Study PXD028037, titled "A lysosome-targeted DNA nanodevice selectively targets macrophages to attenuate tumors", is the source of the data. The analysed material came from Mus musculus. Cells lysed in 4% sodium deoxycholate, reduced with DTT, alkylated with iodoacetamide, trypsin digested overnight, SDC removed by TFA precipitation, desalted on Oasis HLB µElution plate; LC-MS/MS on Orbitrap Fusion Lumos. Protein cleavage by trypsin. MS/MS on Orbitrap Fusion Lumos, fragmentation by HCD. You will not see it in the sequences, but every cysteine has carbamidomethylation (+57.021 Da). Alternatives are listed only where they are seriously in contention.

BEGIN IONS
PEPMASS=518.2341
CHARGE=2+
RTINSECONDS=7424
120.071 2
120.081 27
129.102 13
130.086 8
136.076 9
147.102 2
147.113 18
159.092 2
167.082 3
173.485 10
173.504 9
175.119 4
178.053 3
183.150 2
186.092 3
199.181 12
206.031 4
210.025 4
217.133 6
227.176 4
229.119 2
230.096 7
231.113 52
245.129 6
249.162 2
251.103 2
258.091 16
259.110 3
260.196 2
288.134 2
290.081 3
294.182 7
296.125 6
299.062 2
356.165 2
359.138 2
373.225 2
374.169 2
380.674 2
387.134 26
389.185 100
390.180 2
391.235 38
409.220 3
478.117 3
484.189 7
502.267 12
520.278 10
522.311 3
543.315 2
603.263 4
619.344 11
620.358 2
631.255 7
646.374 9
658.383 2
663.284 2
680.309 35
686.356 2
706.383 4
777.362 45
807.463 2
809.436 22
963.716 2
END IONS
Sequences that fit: {"(-17.03)-QFPCEPFK": "99%"}
PTMs: cyclisation to pyroglutamate on the N-terminus
Chemical formula: C49H66N10O13S
Bond coverage: 6 of 7
Protein: Aspartate--tRNA ligase, cytoplasmic (Dars1, Q922B2)
Identified fragments:
- y1, 147.113
- y2, 294.182
- y3, 391.235
- y4, 520.278
- y5, 680.309
- y6, 777.362
- y6 2+, 389.185
- b2, 259.110
- b3, 356.165
- y1-H2O, 129.102
- y1-NH3, 130.086
- y3-H2O, 373.225
- y4-H2O, 502.267
- y5-NH3, 663.284
- y6-NH3 2+, 380.674
- a2, 231.113
- internal FP-CO, 217.133
- internal PC-CO, 230.096
- internal FP, 245.129
- internal PC, 258.091
- internal CE, 290.081
- internal EPF, 374.169
- internal PCE, 387.134
- internal PCEP, 484.189
- internal PCEPF, 631.255
- immonium F, 120.081